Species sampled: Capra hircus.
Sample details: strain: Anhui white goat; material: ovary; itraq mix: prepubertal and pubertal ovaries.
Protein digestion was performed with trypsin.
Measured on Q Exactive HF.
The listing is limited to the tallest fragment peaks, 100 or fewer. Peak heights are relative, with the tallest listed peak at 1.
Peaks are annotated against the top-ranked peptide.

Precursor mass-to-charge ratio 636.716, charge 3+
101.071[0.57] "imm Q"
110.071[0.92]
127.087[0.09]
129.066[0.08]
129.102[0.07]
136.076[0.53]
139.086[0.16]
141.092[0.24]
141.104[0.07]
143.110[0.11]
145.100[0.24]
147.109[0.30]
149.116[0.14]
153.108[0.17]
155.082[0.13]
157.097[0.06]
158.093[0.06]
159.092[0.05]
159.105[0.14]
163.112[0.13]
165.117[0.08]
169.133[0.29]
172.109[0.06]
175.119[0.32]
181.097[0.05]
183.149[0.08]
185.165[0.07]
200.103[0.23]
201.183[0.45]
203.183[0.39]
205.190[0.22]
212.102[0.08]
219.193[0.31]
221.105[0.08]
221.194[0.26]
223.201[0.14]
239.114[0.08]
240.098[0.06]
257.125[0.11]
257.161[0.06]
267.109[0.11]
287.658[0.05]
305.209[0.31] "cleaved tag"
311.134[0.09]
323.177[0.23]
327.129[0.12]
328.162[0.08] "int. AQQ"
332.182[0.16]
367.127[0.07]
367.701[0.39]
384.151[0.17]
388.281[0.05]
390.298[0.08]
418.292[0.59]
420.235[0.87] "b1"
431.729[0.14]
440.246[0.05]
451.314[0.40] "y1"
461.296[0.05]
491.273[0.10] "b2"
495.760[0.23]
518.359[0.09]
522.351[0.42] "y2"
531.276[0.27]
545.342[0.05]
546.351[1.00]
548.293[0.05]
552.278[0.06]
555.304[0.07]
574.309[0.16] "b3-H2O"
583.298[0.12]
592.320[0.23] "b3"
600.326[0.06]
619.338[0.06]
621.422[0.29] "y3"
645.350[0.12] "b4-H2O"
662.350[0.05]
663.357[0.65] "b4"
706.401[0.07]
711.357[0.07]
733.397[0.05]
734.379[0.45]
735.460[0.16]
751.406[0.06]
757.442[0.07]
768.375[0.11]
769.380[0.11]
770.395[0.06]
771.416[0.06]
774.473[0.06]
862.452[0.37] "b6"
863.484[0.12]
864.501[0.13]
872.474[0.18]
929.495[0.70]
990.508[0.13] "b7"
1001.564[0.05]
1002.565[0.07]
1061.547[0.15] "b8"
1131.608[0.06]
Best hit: (+304.21)-DATAAQQALLVAK(+304.21) (99%)
PTMs: an iTRAQ 8-plex tag on the N-terminus and an iTRAQ 8-plex tag on K13
Intensity explained: 25%
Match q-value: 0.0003
Protein match: Solute carrier family 12 member 7 (SLC12A7, A0A452F7I3)
Residues: 840-852
Observed mass: 1907.126 Da